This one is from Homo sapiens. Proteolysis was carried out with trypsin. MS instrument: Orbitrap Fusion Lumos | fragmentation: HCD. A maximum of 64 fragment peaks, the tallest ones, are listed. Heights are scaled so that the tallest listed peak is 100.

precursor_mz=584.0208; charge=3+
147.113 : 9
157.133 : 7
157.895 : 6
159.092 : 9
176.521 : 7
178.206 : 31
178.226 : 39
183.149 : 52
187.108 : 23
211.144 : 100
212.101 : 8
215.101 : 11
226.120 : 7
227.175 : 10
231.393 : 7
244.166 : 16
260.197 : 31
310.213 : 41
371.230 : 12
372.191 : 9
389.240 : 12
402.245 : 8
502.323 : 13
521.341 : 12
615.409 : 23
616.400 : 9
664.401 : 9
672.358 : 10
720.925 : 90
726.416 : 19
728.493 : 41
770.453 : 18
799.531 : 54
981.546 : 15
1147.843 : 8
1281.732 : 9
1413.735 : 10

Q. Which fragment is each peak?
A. 147.113 [y1] | 260.197 [y2] | 389.240 [y3] | 502.323 [y4] | 615.409 [y5] | 728.493 [y6] | 799.531 [y7] | 521.341 [y8^2] | 720.925 [y12^2] | 770.453 [y13^2] | 211.144 [b2] | 310.213 [b3] | 371.230 [y3-H2O] | 183.149 [a2] | 227.175 [int LL]

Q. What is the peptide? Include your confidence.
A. PLVPSSQK[GG]ALLLELK
Certainty: very high, 99%

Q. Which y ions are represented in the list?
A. y1, y2, y3, y4, y5, y6, y7, y8, y12 and y13.

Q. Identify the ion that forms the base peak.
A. The m/z 211.144 peak is b2, meaning the first 2 residues (PL), charge 1+.

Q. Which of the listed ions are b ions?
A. b2 and b3.